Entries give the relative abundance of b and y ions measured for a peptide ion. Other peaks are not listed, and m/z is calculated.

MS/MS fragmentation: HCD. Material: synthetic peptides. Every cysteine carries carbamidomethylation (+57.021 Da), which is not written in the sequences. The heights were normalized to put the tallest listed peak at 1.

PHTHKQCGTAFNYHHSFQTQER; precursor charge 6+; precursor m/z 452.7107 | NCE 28
(175.119,0.38) <y1>
(235.119,0.42) <b2>
(304.162,0.92) <y2>
(349.831,0.10) <b9+++>
(365.193,0.10) <b6++>
(373.510,0.09) <b10+++>
(432.220,0.94) <y3>
(524.243,0.19) <b9++>
(533.268,1.00) <y4>
(559.762,0.57) <b10++>
(606.274,0.34) <b15+++>
(633.296,0.12) <b11++>
(635.285,0.46) <b16+++>
(661.326,0.19) <y5>
(690.317,0.27) <b12++>
(826.377,0.11) <y20+++>
(840.378,0.23) <b14++>

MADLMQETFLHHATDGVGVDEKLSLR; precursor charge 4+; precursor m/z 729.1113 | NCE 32
(175.119,0.26) <y1>
(203.085,0.33) <b2>
(249.157,0.04) <y6+++>
(288.203,0.04) <y2>
(308.711,0.04) <y5++>
(318.112,1.00) <b3>
(373.232,0.10) <y6++>
(375.235,0.15) <y3>
(430.745,0.05) <y7++>
(431.196,0.22) <b4>
(480.280,0.05) <y8++>
(488.319,0.20) <y4>
(508.790,0.21) <y9++>
(532.950,0.06) <y15+++>
(562.236,0.04) <b5>
(578.636,0.06) <y16+++>
(586.835,0.14) <y11++>
(616.414,0.13) <y5>
(644.349,0.08) <y12++>
(665.353,0.05) <y18+++>
(699.036,0.08) <y19+++>
(730.391,0.26) <y14++>
(742.050,0.14) <y20+++>
(745.457,0.16) <y6>
(784.736,0.16) <y21+++>
(798.921,0.21) <y15++>
(828.416,0.32) <y22+++>
(860.484,0.34) <y7>
(867.450,0.14) <y16++>
(904.453,0.09) <y24+++>
(923.992,0.12) <y17++>
(959.552,0.06) <y8>
(997.526,0.09) <y18++>
(1016.573,0.31) <y9>
(1048.050,0.13) <y19++>
(1112.572,0.17) <y20++>
(1172.663,0.10) <y11>
(1176.601,0.07) <y21++>
(1287.690,0.06) <y12>
(1388.738,0.07) <y13>
(1459.775,0.05) <y14>

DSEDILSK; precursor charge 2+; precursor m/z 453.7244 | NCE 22
(147.113,0.11) <y1>
(203.066,0.54) <b2>
(234.145,0.36) <y2>
(332.109,0.06) <b3>
(347.229,0.25) <y3>
(352.695,0.04) <y6++>
(396.211,0.24) <y7++>
(447.136,0.11) <b4>
(460.313,0.15) <y4>
(560.220,0.10) <b5>
(575.340,0.66) <y5>
(673.304,0.05) <b6>
(704.383,1.00) <y6>
(760.336,0.03) <b7>
(791.415,0.06) <y7>

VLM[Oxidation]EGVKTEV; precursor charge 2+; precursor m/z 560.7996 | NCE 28
(118.086,0.19) <y1>
(213.160,0.45) <b2>
(247.129,0.04) <y2>
(348.177,0.06) <y3>
(360.195,0.22) <b3>
(454.723,0.61) <y8++>
(476.271,0.31) <y4>
(489.238,0.06) <b4>
(502.260,0.13) <b9++>
(511.265,0.36) <y9++>
(546.259,0.10) <b5>
(575.340,0.08) <y5>
(632.361,0.40) <y6>
(645.328,0.12) <b6>
(761.404,0.56) <y7>
(874.470,0.11) <b8>
(908.439,1.00) <y8>
(1003.513,0.17) <b9>
(1021.523,0.17) <y9>

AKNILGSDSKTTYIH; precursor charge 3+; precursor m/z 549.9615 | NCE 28
(156.077,1.00) <y1>
(200.139,0.89) <b2>
(269.161,0.11) <y2>
(314.182,0.17) <b3>
(317.663,0.02) <y5++>
(381.711,0.05) <y6++>
(400.219,0.01) <b8++>
(425.227,0.54) <y7++>
(427.266,0.16) <b4>
(432.224,0.05) <y3>
(443.735,0.01) <b9++>
(482.740,0.03) <y8++>
(507.783,0.02) <b10++>
(533.272,0.08) <y4>
(540.350,0.12) <b5>
(554.767,0.40) <y10++>
(558.306,0.02) <b11++>
(597.372,0.02) <b6>
(608.830,0.01) <b12++>
(611.309,0.58) <y11++>
(634.320,0.22) <y5>
(667.851,0.23) <y12++>
(684.404,0.01) <b7>
(690.362,0.04) <b13++>
(724.873,0.72) <y13++>
(746.904,0.04) <b14++>
(762.414,0.02) <y6>
(788.920,0.01) <y14++>
(799.431,0.12) <b8>
(849.446,0.03) <y7>
(886.463,0.02) <b9>
(964.473,0.02) <y8>
(1014.558,0.01) <b10>
(1051.505,0.02) <y9>
(1108.527,0.10) <y10>
(1221.611,0.08) <y11>
(1379.717,0.01) <b13>

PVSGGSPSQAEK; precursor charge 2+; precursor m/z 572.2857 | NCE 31
(147.113,0.08) <y1>
(197.128,0.53) <b2>
(276.155,0.05) <y2>
(284.160,0.14) <b3>
(341.182,0.02) <b4>
(347.193,0.02) <y3>
(474.225,0.04) <y10++>
(475.251,0.03) <y4>
(485.235,0.05) <b6>
(523.759,0.03) <y11++>
(659.336,0.13) <y6>
(746.368,0.05) <y7>
(803.389,0.08) <y8>
(860.411,0.15) <y9>
(947.443,1.00) <y10>
(997.458,0.03) <b11>
(1046.511,0.14) <y11>

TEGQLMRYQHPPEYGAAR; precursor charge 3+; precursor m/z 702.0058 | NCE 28
(175.119,0.03) <y1>
(231.098,0.08) <b2>
(288.119,0.01) <b3>
(374.215,0.01) <y4>
(382.190,0.07) <y7++>
(416.178,0.01) <b4>
(430.717,1.00) <y8++>
(490.237,0.01) <b8++>
(499.246,0.06) <y9++>
(529.262,0.01) <b5>
(537.278,0.04) <y5>
(554.266,0.02) <b9++>
(622.796,0.21) <b10++>
(666.321,0.03) <y6>
(671.322,0.06) <b11++>
(722.858,0.01) <y12++>
(763.373,0.23) <y7>
(784.370,0.02) <b13++>
(788.378,0.06) <y13++>
(844.920,0.07) <y14++>
(860.426,0.32) <y8>
(908.949,0.03) <y15++>
(929.931,0.02) <b16++>
(937.460,0.20) <y16++>
(965.449,0.02) <b17++>
(979.467,0.02) <b8>
(997.485,0.03) <y9>
(1001.981,0.01) <y17++>
(1107.525,0.13) <b9>
(1244.584,0.31) <b10>